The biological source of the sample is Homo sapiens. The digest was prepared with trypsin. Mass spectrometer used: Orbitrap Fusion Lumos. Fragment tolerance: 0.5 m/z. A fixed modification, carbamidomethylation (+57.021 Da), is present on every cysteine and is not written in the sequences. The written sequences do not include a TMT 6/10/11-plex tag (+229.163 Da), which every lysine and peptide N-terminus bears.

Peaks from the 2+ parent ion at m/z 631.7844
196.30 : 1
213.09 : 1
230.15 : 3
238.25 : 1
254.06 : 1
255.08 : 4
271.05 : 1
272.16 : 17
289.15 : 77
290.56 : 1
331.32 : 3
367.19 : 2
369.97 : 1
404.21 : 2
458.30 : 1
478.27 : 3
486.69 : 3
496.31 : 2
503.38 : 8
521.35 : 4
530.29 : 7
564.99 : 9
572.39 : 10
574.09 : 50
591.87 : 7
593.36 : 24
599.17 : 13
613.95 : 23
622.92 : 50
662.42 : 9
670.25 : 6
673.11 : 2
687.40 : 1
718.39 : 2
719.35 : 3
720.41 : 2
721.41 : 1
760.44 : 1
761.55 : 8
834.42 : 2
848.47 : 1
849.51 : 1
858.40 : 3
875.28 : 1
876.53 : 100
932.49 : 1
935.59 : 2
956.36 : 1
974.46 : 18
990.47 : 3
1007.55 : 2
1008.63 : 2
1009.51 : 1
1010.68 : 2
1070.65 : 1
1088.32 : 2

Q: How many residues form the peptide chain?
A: Length: 8 residues.

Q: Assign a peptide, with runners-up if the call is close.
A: TFDS(+79.97)VDNR, probability 0.99

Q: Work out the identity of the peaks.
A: 272.16 (y2-17) | 289.15 (y2) | 331.32 (b1) | 404.21 (y3) | 478.27 (b2) | 503.38 (y4) | 572.39 (y5-98) | 593.36 (b3) | 622.92 (p-18(2+)) | 662.42 (b4-98) | 670.25 (y5) | 687.40 (y6-98) | 761.55 (b5-98) | 834.42 (y7-98) | 876.53 (b6-98) | 974.46 (b6) | 990.47 (b7-98)